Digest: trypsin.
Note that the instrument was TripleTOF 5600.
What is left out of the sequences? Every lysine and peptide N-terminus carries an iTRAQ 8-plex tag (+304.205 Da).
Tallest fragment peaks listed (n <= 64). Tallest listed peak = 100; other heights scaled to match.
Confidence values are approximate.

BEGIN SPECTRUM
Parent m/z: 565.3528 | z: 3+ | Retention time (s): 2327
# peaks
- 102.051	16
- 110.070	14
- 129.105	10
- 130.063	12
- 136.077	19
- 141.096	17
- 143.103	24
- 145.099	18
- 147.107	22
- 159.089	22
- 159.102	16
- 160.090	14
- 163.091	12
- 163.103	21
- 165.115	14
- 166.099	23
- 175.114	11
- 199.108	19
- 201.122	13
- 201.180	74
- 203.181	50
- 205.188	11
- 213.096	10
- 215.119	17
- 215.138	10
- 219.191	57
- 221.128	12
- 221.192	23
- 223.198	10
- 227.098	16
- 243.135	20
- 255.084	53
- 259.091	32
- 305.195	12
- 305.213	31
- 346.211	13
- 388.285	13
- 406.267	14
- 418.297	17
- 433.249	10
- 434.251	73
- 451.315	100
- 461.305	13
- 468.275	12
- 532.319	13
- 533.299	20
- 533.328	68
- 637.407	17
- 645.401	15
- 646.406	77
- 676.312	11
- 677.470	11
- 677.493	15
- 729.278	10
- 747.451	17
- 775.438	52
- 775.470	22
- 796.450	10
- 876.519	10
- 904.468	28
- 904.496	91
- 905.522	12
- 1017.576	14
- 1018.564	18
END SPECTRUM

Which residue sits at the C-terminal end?
K = lysine.

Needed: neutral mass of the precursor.
Neutral mass: 1693.037 Da; formula: (m/z − 1.00728) × 3.

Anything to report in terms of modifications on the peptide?
Negative.

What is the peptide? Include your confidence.
EVLEELIIK (confidence 99%)

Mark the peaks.
451.315	y1
904.496	b5
646.406	b3
434.251	b1
533.328	b2
775.438	b4
305.213	tag ion
747.451	a4
677.493	y3
406.267	a1
1017.576	b6

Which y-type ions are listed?
y1 and y3.